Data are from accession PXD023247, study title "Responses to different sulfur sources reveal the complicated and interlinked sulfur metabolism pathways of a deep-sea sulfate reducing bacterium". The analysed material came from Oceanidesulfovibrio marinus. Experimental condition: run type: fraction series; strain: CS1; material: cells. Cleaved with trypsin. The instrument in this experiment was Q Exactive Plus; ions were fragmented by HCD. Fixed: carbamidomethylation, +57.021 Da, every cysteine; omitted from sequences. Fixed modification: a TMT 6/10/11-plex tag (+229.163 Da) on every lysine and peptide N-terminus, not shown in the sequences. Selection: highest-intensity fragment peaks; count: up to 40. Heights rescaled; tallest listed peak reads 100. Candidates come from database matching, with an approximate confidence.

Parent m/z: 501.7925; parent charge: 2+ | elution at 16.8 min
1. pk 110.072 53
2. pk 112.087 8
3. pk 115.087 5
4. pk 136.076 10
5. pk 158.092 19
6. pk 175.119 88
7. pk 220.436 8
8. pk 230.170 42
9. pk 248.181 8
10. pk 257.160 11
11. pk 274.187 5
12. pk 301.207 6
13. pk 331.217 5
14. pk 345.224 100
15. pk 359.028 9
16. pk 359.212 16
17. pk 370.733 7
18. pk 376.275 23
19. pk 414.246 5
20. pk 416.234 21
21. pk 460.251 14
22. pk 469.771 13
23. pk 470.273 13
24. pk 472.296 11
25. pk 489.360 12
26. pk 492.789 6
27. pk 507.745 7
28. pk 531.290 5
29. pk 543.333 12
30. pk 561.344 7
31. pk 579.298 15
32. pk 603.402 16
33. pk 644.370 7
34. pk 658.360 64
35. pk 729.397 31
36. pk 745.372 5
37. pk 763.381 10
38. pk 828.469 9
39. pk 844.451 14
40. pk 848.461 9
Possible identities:
  ELADAVR (prob. 99%)
Molecular formula: C40[13C]4H76N11[15N]O14; Theoretical neutral mass: 1001.5708 Da; Precursor mass error: -0.4 ppm; Bonds covered: 6 of 6; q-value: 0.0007; Measured neutral mass: 1001.570 Da; Stretches of unproven order: none
Identified fragments:
112.087	Imm-R-NH3
158.092	y(1)-NH3
175.119	y(1)
230.170	tag ion
257.160	y(2)-NH3
274.187	y(2)
331.217	a(1)
345.224	y(3)
359.212	b(1)
460.251	y(4)
472.296	b(2)
492.789	precursor-H2O^2
531.290	y(5)
543.333	b(3)
644.370	y(6)
658.360	b(4)
729.397	b(5)
828.469	b(6)